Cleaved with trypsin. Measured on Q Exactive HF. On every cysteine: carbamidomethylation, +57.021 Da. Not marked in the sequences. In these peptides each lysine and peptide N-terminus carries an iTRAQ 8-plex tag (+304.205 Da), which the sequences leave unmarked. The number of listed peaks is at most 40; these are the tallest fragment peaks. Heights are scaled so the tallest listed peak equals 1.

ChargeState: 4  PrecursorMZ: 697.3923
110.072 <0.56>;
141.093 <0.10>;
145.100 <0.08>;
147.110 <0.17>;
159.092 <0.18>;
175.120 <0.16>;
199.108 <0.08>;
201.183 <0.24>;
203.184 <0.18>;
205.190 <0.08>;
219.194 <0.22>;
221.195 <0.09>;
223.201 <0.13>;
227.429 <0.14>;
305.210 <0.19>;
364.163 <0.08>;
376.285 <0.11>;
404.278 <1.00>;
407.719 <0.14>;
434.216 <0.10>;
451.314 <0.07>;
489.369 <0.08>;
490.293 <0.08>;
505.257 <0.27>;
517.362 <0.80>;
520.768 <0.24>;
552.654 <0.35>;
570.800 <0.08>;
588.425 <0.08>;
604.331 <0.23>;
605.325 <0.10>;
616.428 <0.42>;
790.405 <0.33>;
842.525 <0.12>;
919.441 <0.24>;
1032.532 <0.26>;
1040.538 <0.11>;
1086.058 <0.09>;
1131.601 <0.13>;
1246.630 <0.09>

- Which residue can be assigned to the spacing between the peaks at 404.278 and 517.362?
  The spacing of 113.084 matches leucine or isoleucine (L/I), whose residue mass is 113.084.

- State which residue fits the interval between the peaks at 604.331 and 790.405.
  gap=186.074; residue=tryptophan (W); residue mass=186.079

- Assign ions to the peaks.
  404.278 [b1+]; 517.362 [b2+]; 110.072 [immonium H]; 616.428 [b3+]; 552.654 [b9+++]; 790.405 [y6+]; 505.257 [y4+]; 1032.532 [y8+]; 919.441 [y7+]; 604.331 [y5+]; 305.210 [cleaved tag]; 159.092 [immonium W]; 175.120 [y1+]; 1131.601 [y9+]; 842.525 [b5+]; 376.285 [a1+]; 434.216 [y3+]; 1086.058 [y15++]; 1246.630 [y10+]; 364.163 [internal PEH]; 490.293 [b6++]; 489.369 [a2+]

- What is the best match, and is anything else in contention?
  * VLVPEHEKDVLEWVACVR (almost certain, 99%)

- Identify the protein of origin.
  Prolyl endopeptidase (PREP, A0A452F9B9), residues 345 to 362; it is shared, with other genes numbering 2.

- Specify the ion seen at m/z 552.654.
  m/z 552.654 = b9+++; the first 9 residues (VLVPEHEKD), charge 3+.

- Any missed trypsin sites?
  n = 1; after K8.